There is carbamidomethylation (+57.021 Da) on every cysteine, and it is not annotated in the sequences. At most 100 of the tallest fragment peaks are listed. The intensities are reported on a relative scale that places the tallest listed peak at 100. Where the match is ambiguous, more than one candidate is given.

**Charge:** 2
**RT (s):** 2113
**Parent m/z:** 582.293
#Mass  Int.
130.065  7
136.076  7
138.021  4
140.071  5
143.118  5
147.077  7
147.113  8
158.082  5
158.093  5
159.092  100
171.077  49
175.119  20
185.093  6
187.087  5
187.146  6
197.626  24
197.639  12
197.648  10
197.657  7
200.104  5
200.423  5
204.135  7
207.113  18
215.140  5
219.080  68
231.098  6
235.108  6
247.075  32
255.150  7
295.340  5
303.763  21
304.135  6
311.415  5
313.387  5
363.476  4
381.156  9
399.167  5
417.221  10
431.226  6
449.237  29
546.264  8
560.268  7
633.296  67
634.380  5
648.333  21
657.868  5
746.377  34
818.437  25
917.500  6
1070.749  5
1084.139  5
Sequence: DMVGIAQTGSGK
ID confidence: 99%
PTMs: none
Elemental formula: C47H82N14O18S
Calculated monoisotopic mass: 1162.5652 Da
Cleavages seen: 6 of 11
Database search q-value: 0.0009
Species: Equus caballus
Annotation: 147.113 y1 | 204.135 y2 | 219.080 a2 | 247.075 b2 | 431.226 y5-18 | 449.237 y5 | 560.268 y6-17 | 648.333 y7 | 818.437 y9 | 917.500 y10

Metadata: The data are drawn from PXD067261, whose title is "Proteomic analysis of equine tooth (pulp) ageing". Origin (species): Equus caballus. Experimental condition: material: dental pulp of cheek tooth; extract: guanidine hydrochloride extract. The digest was prepared with trypsin. Spectrometer: Q Exactive HF.